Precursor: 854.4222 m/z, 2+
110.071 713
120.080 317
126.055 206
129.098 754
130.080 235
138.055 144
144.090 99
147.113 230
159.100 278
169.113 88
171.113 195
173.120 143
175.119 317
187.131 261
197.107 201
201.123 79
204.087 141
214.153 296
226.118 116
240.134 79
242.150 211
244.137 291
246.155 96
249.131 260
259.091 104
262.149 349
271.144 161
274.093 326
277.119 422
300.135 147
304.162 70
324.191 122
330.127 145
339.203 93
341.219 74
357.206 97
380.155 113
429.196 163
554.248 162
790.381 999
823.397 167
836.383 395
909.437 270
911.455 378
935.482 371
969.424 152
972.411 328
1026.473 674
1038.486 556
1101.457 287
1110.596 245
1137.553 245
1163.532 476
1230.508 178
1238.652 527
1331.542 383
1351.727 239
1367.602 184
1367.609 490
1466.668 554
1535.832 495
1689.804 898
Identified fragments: y1 175.12, a2 214.15, b2 242.15, y2-H2O 244.14, y2 262.15, b3-NH3 324.19, int(VDD) 330.13, b3 341.22, int(VDDV) 429.20, b5-NH3 554.25, y14²⁺ 790.38, y8 935.48, y9 1038.49, y10 1137.55, y12 1367.61, y13 1466.67
Matches:
1. QLVDDVCSKDETLSR (99%)
Monoisotopic mass: 1706.8145 Da
Mass error: +9.0 ppm
Share of listed intensity explained: 30%
Cleavages seen: 8 of 14
Neutral mass: 1706.830 Da
Stretches of unproven order: S8-L13

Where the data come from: Species: Acipenser baerii. Seminal plasma by double centrifugation, 3 kDa concentration; TCEP reduction, MMTS alkylation, trypsin digestion, HLB desalting; Evosep One with C18 column, Orbitrap Exploris 480 DDA HCD, four MS1 ranges (350-600, 600-800, 800-1400, 350-1400 m/z). Recorded for this sample: material: seminal plasma; treatment: LH-RH injection. The proteins were cleaved with trypsin. The spectra were recorded on Orbitrap Exploris 480.